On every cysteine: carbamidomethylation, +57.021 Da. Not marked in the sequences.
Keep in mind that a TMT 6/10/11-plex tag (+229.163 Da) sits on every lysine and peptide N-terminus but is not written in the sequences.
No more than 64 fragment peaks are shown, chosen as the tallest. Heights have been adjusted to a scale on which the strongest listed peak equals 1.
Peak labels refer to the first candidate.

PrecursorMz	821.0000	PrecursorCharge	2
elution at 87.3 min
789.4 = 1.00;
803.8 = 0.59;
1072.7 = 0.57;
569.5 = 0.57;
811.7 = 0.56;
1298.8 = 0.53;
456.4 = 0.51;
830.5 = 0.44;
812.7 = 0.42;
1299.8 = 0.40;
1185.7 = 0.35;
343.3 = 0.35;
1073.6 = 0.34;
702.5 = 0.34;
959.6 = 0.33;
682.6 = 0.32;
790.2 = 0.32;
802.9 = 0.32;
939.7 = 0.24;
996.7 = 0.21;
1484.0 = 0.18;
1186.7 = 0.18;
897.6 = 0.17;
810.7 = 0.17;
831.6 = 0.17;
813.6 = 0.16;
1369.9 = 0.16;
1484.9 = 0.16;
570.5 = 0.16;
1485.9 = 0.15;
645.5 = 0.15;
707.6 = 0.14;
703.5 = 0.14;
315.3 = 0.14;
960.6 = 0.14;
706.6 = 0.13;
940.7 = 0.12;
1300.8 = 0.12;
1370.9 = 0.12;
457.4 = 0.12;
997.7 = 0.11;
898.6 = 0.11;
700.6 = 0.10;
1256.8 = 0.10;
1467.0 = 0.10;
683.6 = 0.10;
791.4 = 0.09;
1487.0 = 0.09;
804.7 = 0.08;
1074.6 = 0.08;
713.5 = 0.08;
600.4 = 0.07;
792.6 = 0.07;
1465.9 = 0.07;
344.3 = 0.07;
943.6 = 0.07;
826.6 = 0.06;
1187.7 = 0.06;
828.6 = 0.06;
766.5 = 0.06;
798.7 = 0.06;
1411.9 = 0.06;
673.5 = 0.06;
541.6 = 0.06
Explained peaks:
  645.5 y5
  702.5 y6
  830.5 y7
  959.6 y8
  1072.7 y9
  1185.7 y10
  1298.8 y11
  343.3 b1
  456.4 b2
  569.5 b3
  682.6 b4
  811.7 b5
  939.7 b6
  996.7 b7
  1256.8 b9
  1369.9 b10
  1467.0 b11
  315.3 a1
  541.6 a3
  457.4 b2+i
  570.5 b3+i
  683.6 b4+i
  703.5 y6+i
  831.6 y7+i
  940.7 b6+i
  960.6 y8+i
  997.7 b7+i
  1073.6 y9+i
  1186.7 y10+i
  1299.8 y11+i
  1370.9 b10+i
Shortlist:
  ILILEQGPYLPR	0.99
Monoisotopic mass: 1639.9864 Da | Intensity explained: 60% | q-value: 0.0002 | Measured neutral mass: 1639.985 Da | Order not shown by the fragments: P8-Y9

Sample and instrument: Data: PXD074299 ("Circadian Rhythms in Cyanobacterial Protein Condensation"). The sample comes from Synechococcus elongatus PCC 7942 = FACHB-805. Sample conditions: strain: PCC 7942; time: dusk; extract: insoluble pellet fraction. Digestion protease: trypsin. Instrument used: Orbitrap Fusion Lumos. Fragmentation used: CID. MS2 resolution: low (0.5 m/z tolerance).